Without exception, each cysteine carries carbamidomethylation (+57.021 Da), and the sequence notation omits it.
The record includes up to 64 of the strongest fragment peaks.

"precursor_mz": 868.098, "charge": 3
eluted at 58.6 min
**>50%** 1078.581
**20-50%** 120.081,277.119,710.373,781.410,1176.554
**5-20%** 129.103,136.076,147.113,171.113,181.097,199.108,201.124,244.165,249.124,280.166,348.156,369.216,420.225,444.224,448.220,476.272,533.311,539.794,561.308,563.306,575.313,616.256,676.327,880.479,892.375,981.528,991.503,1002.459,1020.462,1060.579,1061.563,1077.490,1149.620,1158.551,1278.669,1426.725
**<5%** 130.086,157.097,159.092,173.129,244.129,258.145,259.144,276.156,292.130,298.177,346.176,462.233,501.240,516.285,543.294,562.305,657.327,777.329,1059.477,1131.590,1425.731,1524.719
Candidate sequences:
1. GVSGFIDSEQGVFEAPTVAFSSLEK with an M+1 precursor [0.90]
PTMs: none | Calculated monoisotopic mass: 2600.2646 Da | Intensity explained: 90% | From protein: Thioredoxin domain-containing protein 11 (TXNDC11, Q6PKC3) | Taxon: Homo sapiens | Residues the ladder does not order: G1-V2, G4-F5, S8-Q10, S22-L23
Matched peaks:
ion	m/z
immonium F	120.081
a2	129.103
y1-NH3	130.086
y1	147.113
b2	157.097
internal-VA	171.113
internal-TV-CO	173.129
internal-PT-H2O	181.097
internal-PT	199.108
internal-TV	201.124
b3	244.129
internal-FE-CO	249.124
y2-H2O	258.145
y2	276.156
internal-FE	277.119
internal-PTV-H2O	280.166
internal-SGF	292.130
internal-PTV	298.177
internal-FEA	348.156
internal-APTV	369.216
a5	420.225
b5	448.220
y4	476.272
internal-PTVAF	516.285
a6	533.311
y10 2+	539.794
b6-H2O	543.294
b6	561.308
y5	563.306
y11 2+	575.313
b7	676.327
y6	710.373
y7	781.410
y8	880.479
y9	981.528
b10-H2O	1002.459
b10	1020.462
b11-H2O	1059.477
y10-H2O	1060.579
y10-NH3	1061.563
b11	1077.490
y10	1078.581
y11	1149.620
b12-H2O	1158.551
b12	1176.554
y12	1278.669
y13	1425.731
y13 13C	1426.725

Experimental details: The sample analysed here came from Homo sapiens. The proteins were cleaved with trypsin. Which fragmentation method? HCD.